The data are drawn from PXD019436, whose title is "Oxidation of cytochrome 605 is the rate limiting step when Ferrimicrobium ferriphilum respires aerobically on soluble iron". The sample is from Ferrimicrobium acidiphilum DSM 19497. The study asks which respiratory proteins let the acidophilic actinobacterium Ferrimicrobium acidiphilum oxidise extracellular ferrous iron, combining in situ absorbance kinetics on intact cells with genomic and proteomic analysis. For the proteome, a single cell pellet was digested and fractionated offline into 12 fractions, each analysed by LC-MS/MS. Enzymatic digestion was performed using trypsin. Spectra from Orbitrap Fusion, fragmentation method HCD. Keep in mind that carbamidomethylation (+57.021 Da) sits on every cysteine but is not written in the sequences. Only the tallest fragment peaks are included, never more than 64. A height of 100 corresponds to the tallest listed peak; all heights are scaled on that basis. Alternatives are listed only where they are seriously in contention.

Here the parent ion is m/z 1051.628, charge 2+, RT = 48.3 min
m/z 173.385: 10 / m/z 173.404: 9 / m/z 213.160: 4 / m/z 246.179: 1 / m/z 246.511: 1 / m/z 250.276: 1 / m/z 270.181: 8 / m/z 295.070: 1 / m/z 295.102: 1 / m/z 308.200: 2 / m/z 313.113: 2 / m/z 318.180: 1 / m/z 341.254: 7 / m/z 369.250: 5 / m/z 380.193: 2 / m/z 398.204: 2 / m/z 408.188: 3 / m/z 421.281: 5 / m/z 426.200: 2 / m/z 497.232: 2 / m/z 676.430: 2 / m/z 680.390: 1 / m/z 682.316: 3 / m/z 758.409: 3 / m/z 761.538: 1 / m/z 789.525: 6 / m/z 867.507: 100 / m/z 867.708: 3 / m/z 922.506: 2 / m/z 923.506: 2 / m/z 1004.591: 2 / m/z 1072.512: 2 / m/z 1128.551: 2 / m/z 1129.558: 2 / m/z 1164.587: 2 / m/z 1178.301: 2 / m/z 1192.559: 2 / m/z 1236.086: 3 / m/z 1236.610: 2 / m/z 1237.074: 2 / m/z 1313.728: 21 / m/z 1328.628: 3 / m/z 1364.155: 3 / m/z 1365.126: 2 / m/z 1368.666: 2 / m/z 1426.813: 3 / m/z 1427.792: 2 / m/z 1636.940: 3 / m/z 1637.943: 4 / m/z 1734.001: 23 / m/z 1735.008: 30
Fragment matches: 867.51 y17(2+), 1735.01 y17 isotope, 1734.00 y17, 1313.73 y13, 270.18 b3, 341.25 a4, 789.53 b8, 421.28 internal-PPLL, 369.25 b4, 213.16 b2, 1637.94 y16 isotope, 1426.81 y14, 1636.94 y16, 676.43 b7, 246.18 y2
Peptide call: IVGVPPLLPSAGGITLLEEVK, probability 90%
Matched intensity: 71%
Bond coverage: 7 of 20
Source protein: Phosphoglycerate kinase (pgk, A0A0D8FUS2)
Location: 140-160
Observed mass: 2101.241 Da
Residues whose order the peaks leave open: I1-V2, P6-L7, P9-E19, V20-K21